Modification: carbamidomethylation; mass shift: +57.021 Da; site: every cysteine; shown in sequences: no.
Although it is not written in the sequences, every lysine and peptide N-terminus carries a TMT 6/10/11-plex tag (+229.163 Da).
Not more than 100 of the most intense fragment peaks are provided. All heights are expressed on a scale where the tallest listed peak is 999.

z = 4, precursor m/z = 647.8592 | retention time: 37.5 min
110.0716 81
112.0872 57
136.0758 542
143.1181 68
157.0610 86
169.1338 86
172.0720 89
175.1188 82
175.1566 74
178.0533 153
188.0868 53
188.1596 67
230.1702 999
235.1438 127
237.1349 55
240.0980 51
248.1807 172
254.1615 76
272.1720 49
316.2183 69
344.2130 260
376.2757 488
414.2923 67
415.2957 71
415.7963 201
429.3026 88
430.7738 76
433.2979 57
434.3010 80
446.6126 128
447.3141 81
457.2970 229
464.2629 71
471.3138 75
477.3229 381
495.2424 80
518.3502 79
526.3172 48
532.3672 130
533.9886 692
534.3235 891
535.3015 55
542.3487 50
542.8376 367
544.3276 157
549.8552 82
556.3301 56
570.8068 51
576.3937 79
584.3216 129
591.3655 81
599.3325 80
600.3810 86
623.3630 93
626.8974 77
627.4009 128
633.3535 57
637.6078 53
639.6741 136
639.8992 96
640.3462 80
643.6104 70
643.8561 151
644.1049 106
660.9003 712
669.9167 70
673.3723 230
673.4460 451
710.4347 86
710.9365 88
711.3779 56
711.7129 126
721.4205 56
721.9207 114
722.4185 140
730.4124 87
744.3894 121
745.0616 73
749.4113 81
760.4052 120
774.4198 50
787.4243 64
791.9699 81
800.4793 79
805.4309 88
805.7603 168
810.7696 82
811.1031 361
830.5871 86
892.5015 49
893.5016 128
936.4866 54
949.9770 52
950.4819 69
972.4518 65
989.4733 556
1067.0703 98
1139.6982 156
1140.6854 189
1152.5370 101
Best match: NLSESNDYVPRPASRPVTK
Assignment confidence: 99%
PTMs: only the fixed ones
Formula: C107[13C]8H188N30[15N]2O35
Calculated mass: 2587.4124 Da
Bonds covered: 13 of 18
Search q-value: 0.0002
Precursor neutral mass: 2587.408 Da
Residues whose order the peaks leave open: N6-D7, P10-R11, P12-R15
Peak assignments: {"376.2757": "y1", "477.3229": "y2", "576.3937": "y3", "673.4460": "y4", "542.8376": "y8^2+", "446.6126": "y10^3+", "800.4793": "y12^2+", "533.9886": "y12^3+", "711.3779": "y17^3+", "344.2130": "b1", "457.2970": "b2", "544.3276": "b3", "673.3723": "b4", "760.4052": "b5", "989.4733": "b7", "1152.5370": "b8", "534.3235": "y8-NH3^2+", "660.9003": "y10-NH3^2+", "710.4347": "y11-NH3^2+", "791.9699": "y12-NH3^2+", "526.3172": "b3-H2O", "972.4518": "b7-NH3", "949.9770": "b15-NH3^2+", "316.2183": "a1", "429.3026": "a2", "254.1615": "int PR", "112.0872": "R-NH3 immonium", "136.0758": "Y immonium", "230.1702": "tag ion", "710.9365": "y11-NH3^2+ isotope", "711.7129": "y17^3+ isotope", "950.4819": "b15-NH3^2+ isotope"}

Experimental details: Proteins were subjected to digestion with trypsin.